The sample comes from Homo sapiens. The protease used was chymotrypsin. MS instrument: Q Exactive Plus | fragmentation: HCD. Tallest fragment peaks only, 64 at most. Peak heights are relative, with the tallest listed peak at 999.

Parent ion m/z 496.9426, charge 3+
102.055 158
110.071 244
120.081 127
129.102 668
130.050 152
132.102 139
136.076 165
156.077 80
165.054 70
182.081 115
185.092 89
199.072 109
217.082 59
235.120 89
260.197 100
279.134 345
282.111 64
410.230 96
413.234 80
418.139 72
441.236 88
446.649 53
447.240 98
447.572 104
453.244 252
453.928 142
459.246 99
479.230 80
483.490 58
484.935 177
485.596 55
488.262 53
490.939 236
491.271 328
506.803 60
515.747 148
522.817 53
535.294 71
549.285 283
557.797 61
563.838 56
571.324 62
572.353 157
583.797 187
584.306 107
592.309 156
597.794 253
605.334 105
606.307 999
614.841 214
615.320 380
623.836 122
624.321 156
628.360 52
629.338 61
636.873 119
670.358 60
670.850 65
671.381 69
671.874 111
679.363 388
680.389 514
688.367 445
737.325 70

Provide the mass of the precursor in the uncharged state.
From (m/z − 1.00728) × 3 we get 1487.806 Da.

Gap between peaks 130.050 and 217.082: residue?
The two peaks differ by 87.032; this matches serine (S), residue mass 87.032.

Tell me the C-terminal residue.
Leucine or isoleucine, symbol L/I.

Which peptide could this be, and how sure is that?
(ac)-SSEVSARRDAKKL
Est. probability: 99%

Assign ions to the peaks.
606.307	b11-H2O^2
680.389	y12^2
679.363	b12^2
615.320	b11^2
491.271	p-NH3^3
490.939	p-H2O^3
102.055	a1
572.353	y10^2
130.050	b1
515.747	b9^2
453.928	y12^3
132.102	y1
636.873	y11^2
671.874	y12-NH3^2
199.072	b2-H2O
260.197	y2
671.381	y12-H2O^2
670.850	b12-NH3^2
670.358	b12-H2O^2
217.082	b2
563.838	y10-NH3^2
522.817	y9^2
628.360	y11-NH3^2